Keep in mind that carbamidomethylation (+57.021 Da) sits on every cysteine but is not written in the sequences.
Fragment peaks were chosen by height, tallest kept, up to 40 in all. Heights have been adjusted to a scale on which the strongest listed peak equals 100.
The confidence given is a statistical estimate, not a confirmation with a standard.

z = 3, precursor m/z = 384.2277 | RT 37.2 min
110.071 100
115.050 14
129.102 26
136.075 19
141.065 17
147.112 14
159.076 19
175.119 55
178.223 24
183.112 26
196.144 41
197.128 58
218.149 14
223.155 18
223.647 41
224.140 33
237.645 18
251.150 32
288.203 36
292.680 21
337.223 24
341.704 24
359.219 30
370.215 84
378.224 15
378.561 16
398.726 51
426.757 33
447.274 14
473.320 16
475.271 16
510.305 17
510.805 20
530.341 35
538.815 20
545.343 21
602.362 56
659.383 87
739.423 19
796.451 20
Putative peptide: QLLHEK(gg)IR
ID confidence: almost certain, 99%
Not ruled out: n/a
PTMs: a diglycine remnant of ubiquitin on K6
Mass error: -0.5 ppm
Explained intensity: 39%
Backbone bonds with an ion: 5 of 7
Protein's organism: Homo sapiens
Precursor neutral mass: 1149.661 Da
Residues whose order the peaks leave open: Q1-L3
Fragment assignments: 175.119 y1 | 288.203 y2 | 530.341 y3 | 659.383 y4 | 398.726 y5++ | 224.140 b2-H2O | 337.223 b3-H2O | 475.271 b4-NH3 | 237.645 b4-H2O++ | 378.224 prec-H2O+++ | 110.071 immonium H | 378.561 prec-H2O+++ 13C

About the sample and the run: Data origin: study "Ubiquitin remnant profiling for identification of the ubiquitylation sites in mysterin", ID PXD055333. Source organism: Homo sapiens. The study maps ubiquitylation sites in the ubiquitin ligase mysterin by ubiquitin remnant (K-ε-GG) profiling. HEK293T cells transiently expressed FLAG-tagged wild-type mysterin or its RING finger, RZ finger, ATPase, or combined mutants, or an empty mock control, each in duplicate. Experimental condition: strain: HEK293T; material: cells; genotype: mysterin RING finger and ATPase mutant (H4014N/K2426A/K2775A) overexpression; extract: K-ε-GG ubiquitin remnant peptide enrichment. Enzymatic digestion was performed using trypsin. Instrument: Orbitrap Fusion Lumos (fragmentation by HCD).